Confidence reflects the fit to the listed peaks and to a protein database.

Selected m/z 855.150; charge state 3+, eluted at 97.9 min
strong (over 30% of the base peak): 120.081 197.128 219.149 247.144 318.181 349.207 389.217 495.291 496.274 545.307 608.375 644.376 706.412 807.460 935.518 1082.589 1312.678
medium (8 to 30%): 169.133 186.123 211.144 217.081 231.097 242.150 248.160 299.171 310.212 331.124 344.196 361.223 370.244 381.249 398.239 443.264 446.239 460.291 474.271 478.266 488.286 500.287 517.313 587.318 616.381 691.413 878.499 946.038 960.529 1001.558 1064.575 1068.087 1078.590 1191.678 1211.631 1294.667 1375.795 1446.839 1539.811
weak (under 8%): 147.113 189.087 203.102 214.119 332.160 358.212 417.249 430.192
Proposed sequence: FVAAVGVPVLANITEFGATPLFTTK
Reliability: 90%
Modified residues: none | Elemental formula: C122H191N27O33 | Theoretical neutral mass: 2562.4098 Da | Bonds covered: 18 of 24 | Protein: 2-methylisocitrate lyase (prpB, A0A2K8U1W3) | Location: 198-222 | Precursor neutral mass: 2562.428 Da
Fragment matches: [(120.081, "immonium F"), (147.113, "y(1)"), (169.133, "internal VP-28"), (197.128, "internal VP"), (203.102, "internal TT"), (211.144, "internal PL"), (219.149, "a(2)"), (231.097, "internal TE"), (242.150, "internal VAA"), (247.144, "b(2)"), (248.160, "y(2)"), (299.171, "internal LAN"), (310.212, "internal PVL"), (318.181, "b(3)"), (349.207, "y(3)"), (358.212, "internal PLF"), (361.223, "a(4)"), (381.249, "internal PVLA"), (389.217, "b(4)"), (398.239, "internal VLAN"), (460.291, "a(5)"), (478.266, "y(4)-18"), (488.286, "b(5)"), (495.291, "internal PVLAN"), (496.274, "y(4)"), (517.313, "a(6)"), (545.307, "b(6)"), (608.375, "internal PVLANI"), (616.381, "a(7)"), (644.376, "b(7)"), (706.412, "y(6)"), (807.460, "y(7)"), (878.499, "y(8)"), (935.518, "y(9)"), (960.529, "y(18)^2"), (1064.575, "y(10)-18"), (1082.589, "y(10)"), (1211.631, "y(11)"), (1294.667, "y(12)-18"), (1312.678, "y(12)"), (1539.811, "y(14)")]

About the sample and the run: The sample is from Candidatus Thiodictyon syntrophicum str. Cad16. Cell pellets lysed in sodium deoxycholate, sonicated, digested with iST kit; nanoLC C18 column, Q Exactive DDA, label-free quantification with MaxQuant. Protein cleavage by trypsin. How were the spectra acquired? On Q Exactive, using HCD.